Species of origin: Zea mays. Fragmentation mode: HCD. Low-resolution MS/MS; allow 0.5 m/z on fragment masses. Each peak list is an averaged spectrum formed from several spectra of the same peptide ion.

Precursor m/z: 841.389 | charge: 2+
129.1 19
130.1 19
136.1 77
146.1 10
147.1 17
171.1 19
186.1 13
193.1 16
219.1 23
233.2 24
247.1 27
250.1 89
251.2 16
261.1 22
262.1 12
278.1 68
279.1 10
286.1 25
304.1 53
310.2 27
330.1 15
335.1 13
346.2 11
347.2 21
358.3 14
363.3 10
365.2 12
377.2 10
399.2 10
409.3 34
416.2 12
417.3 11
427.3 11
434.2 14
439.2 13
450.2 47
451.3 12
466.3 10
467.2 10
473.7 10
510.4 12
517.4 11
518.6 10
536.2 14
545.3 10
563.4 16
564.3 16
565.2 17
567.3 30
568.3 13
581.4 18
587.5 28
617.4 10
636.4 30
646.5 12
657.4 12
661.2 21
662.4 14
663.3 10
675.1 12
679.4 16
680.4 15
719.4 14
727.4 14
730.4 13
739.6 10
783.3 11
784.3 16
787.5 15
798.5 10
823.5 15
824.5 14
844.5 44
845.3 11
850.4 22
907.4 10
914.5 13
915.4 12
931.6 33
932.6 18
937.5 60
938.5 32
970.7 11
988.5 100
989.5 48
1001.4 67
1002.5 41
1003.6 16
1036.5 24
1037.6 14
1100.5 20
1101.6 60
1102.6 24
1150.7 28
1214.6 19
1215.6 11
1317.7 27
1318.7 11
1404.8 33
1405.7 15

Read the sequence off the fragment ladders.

Precursor record: m/z 841.389 | charge 2+ | neutral mass 1680.763 Da.

y-ion series, C-terminus onward, starting at 19.018 (water plus a proton):
y1 147.1: +128.1 = K/Q
y2 310.2: +163.1 = Y
y3 409.3: +99.1 = V
y4 510.4: +101.1 = T
y5 567.3: +56.9 = G
y6 730.4: +163.1 = Y
y7 787.5: +57.1 = G
y8 844.5: +57.0 = G
y9 931.6: +87.1 = S
y10 988.5: +56.9 = G
y11 1101.6: +113.1 = L/I
y13 1317.7: +216.1 = perhaps C + L/I, or D + T, or E + S (order unknown)
y14 1404.8: +87.1 = S
From the last y ion to the whole peptide (MH+): 277.0 = perhaps N + Y (order unknown)

The b-ion series, read from the N-terminus, with a start of 1.007 (one proton):
b2 278.1: +277.1 = perhaps N + Y (order unknown)
b3 365.2: +87.1 = S
b5 581.4: +216.2 = perhaps C + L/I, or D + T, or E + S (order unknown)

Result: [277.1 Da]S[216.2 Da]LGSGGYGTVY(K/Q), incomplete where a mass is shown. I and L are not distinguished.

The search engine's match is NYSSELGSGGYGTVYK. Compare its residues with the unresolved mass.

277.1 = NY (calculated 277.106)
216.2 = SE (calculated 216.075)
The peptide's calculated mass is 1680.763 Da.

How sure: firm
What each peak is: 147.1 (y1), 310.2 (y2), 409.3 (y3), 510.4 (y4), 567.3 (y5), 730.4 (y6), 787.5 (y7), 844.5 (y8), 931.6 (y9), 466.3 (y9^2), 988.5 (y10), 1101.6 (y11), 1317.7 (y13), 1404.8 (y14), 278.1 (b2), 365.2 (b3), 581.4 (b5), 129.1 (y1-18), 914.5 (y9-17), 261.1 (b2-17), 347.2 (b3-18), 434.2 (b4-18), 250.1 (a2), 136.1 (immonium Y), 568.3 (y5+i), 932.6 (y9+i), 989.5 (y10+i), 1102.6 (y11+i), 1318.7 (y13+i), 1405.7 (y14+i)